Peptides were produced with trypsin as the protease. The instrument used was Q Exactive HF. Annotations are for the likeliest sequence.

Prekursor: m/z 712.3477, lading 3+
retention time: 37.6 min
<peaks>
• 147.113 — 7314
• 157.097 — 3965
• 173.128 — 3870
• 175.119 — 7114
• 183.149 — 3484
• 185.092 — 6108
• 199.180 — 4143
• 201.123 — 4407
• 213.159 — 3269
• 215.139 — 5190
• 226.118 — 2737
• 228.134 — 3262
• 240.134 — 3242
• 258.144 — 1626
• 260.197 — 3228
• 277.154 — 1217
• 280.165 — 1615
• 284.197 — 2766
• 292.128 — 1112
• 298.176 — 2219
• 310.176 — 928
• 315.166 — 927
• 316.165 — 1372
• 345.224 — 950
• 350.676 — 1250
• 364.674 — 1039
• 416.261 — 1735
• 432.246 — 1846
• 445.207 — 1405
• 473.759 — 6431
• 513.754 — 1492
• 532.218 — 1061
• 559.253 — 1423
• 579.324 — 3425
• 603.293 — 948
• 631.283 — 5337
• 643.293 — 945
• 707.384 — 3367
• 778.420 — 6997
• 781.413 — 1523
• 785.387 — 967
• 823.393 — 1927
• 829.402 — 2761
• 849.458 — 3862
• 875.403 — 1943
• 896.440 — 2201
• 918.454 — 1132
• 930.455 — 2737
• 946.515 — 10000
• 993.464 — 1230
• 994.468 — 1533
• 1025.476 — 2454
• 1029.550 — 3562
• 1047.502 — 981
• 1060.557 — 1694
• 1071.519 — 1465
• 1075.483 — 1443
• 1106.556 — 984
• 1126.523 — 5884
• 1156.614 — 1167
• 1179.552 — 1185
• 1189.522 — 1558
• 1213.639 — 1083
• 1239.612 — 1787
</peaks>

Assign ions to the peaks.
mz,ion
946.515,y9
175.119,y1
778.420,y7
473.759,y9²⁺
631.283,b6
849.458,y8
579.324,y5
707.384,y6
240.134,internal PAA
875.403,b8
416.261,y4
1060.557,y10
1189.522,b11
1075.483,b10
559.253,internal PFAEN
445.207,internal PFAE
316.165,internal PFA
532.218,b5
364.674,b7²⁺
345.224,y3
603.293,a6

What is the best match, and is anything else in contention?
AC[Carbamidomethyl]GKDVPFAENPAAQYAAVR
Conf.: high, 99%

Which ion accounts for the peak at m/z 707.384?
It is y6 at m/z 707.384: the last 6 residues (QYAAVR), charge 1+.